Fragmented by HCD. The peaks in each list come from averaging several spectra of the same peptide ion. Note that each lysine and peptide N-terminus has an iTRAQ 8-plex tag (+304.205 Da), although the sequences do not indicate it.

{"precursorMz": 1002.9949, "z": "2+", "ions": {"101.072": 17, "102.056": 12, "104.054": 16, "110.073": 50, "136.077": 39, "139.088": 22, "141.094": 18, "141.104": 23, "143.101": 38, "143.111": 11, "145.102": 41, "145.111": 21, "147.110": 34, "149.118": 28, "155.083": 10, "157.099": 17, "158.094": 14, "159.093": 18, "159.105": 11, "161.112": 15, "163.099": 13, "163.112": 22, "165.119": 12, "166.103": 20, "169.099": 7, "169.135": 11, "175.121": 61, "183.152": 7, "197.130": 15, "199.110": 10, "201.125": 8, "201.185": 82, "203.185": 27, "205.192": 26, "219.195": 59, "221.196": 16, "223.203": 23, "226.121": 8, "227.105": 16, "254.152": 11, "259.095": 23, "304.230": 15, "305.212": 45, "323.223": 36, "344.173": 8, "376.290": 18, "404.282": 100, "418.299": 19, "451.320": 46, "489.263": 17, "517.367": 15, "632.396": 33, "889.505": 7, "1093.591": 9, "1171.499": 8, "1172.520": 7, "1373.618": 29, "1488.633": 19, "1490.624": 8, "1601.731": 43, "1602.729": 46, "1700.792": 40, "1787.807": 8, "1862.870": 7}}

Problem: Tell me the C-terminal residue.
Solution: Arginine, written R.

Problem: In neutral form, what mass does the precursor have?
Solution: 2003.975 Da = 2 × (m/z − 1.00728).

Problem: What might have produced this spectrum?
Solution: VLDTTMQMYEQWR
Certainty: confident

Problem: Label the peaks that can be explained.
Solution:
- Q immonium, 101.072
- E immonium, 102.056
- M immonium, 104.054
- Y immonium, 136.077
- y1-NH3, 158.094
- W immonium, 159.093
- y1, 175.121
- tag ion, 305.212
- y2-NH3, 344.173
- a1, 376.290
- b1, 404.282
- y3, 489.263
- b2, 517.367
- b3, 632.396
- b7, 1093.591
- y8, 1171.499
- y8 isotope, 1172.520
- y10, 1373.618
- y11, 1488.633
- y12, 1601.731
- y12 isotope, 1602.729

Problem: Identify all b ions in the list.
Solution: b1, b2, b3 and b7.

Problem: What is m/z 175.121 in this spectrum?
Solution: The signal at m/z 175.121 corresponds to y1, namely the last residue (R), charge 1+.

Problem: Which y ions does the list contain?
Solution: y1, y3, y8, y10, y11 and y12.

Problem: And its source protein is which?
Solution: Exopolyphosphatase (ppx, P0AFL6), residues 336 to 348.